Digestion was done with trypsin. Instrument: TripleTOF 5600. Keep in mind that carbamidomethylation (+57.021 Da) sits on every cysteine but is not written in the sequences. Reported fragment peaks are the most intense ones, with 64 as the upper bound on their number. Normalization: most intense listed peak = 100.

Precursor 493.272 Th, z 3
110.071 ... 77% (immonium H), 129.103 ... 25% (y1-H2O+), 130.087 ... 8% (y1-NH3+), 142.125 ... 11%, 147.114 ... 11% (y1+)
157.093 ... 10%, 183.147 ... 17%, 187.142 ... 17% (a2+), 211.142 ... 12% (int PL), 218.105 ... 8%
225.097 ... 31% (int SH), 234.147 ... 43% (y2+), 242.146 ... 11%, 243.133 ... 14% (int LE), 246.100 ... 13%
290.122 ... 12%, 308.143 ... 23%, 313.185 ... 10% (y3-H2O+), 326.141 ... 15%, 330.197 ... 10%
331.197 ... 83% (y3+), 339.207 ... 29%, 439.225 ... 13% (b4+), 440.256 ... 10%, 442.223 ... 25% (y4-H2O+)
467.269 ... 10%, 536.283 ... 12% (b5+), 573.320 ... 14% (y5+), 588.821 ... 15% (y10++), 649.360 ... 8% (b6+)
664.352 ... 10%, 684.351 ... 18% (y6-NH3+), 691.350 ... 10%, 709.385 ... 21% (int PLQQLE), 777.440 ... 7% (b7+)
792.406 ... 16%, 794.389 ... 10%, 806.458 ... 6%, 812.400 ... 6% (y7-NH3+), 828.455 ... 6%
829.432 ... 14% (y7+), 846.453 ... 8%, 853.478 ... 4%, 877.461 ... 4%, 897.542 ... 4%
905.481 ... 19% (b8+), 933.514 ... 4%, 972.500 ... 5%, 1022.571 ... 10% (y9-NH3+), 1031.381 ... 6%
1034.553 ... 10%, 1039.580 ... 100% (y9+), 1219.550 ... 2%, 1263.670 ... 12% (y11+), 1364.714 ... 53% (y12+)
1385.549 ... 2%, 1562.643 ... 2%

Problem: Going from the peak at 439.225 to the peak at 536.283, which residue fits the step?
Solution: Measured gap 97.058 versus residue mass 97.053: a match to proline (P).

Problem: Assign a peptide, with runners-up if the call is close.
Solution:
1. ITSHPLQQLEPSK (confidence 99%)

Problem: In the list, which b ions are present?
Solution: b4, b5, b6, b7 and b8.